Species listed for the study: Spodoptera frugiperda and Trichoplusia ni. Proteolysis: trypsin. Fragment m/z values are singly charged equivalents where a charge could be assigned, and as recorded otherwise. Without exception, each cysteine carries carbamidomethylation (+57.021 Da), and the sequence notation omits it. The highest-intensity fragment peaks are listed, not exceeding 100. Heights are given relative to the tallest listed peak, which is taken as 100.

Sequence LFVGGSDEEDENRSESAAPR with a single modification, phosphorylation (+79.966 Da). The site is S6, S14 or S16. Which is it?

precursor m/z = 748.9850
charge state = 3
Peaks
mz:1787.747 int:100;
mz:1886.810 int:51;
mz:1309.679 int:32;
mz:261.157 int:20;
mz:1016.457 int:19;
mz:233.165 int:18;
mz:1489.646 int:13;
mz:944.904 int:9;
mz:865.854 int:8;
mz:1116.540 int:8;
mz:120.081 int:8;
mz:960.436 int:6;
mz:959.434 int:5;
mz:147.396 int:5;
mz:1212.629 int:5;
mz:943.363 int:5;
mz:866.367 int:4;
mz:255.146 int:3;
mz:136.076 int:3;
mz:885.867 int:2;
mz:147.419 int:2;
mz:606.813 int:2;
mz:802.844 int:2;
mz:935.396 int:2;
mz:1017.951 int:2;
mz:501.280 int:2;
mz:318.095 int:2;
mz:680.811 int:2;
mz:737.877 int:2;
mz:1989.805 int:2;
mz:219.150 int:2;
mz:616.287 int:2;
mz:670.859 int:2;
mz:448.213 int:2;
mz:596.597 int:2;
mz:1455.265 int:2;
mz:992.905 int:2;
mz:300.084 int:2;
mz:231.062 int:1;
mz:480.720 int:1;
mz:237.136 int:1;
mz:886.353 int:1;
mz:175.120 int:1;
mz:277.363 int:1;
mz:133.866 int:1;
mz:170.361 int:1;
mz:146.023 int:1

Putting the modification on S6 matches y14²⁺ at 802.844, y10 at 1116.540 and y13 at 1489.646; putting it on S14 does not. Looking at y14²⁺ at 802.844, y10 at 1116.540 and y13 at 1489.646, the match is with S6, not with S16. The peptide is LFVGGS[Phospho]DEEDENRSESAAPR, with the modification on S6.

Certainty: firm, 98%
Identified fragments: 175.120 -> y1, 501.280 -> y5, 1116.540 -> y10, 616.287 -> y11²⁺, 680.811 -> y12²⁺, 1489.646 -> y13, 802.844 -> y14²⁺, 886.353 -> y15²⁺, 943.363 -> y17²⁺, 992.905 -> y18²⁺, 261.157 -> b2, 255.146 -> y2-NH3, 865.854 -> y16-H3PO4²⁺, 1787.747 -> y17-H3PO4, 1886.810 -> y18-H3PO4, 233.165 -> a2, 120.081 -> imm F